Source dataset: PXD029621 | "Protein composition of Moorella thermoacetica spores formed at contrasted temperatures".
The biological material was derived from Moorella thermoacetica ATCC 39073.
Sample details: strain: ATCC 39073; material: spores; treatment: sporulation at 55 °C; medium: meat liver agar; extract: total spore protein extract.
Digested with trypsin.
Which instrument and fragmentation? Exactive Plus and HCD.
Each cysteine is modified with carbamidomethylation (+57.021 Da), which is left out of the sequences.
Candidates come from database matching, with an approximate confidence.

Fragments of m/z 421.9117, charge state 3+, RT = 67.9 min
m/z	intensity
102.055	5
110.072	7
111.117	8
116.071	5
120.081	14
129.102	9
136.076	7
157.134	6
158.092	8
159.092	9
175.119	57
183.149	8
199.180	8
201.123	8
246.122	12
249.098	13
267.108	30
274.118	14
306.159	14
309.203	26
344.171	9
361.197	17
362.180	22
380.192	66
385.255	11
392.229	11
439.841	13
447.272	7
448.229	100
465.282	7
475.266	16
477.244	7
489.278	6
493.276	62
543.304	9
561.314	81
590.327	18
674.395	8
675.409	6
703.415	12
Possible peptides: {"EHLLPLLSWR": "99%"}
Theoretical neutral mass: 1262.7135 Da; Matched intensity: 78%; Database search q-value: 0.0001; Observed mass: 1262.713 Da
Annotated peaks: 448.23 -> y3+; 561.31 -> y4+; 380.19 -> b3+; 493.28 -> b4+; 175.12 -> y1+; 267.11 -> b2+; 362.18 -> b3-H2O+; 590.33 -> b5+; 361.20 -> y2+; 475.27 -> b4-H2O+; 274.12 -> internal-SW; 249.10 -> b2-H2O+; 703.42 -> b6+; 246.12 -> internal-SW-CO; 344.17 -> y2-NH3+; 159.09 -> imm(W); 543.30 -> y4-H2O+; 674.40 -> y5+; 201.12 -> internal-LS; 158.09 -> y1-NH3+; 110.07 -> imm(H); 465.28 -> a4+; 102.06 -> a1+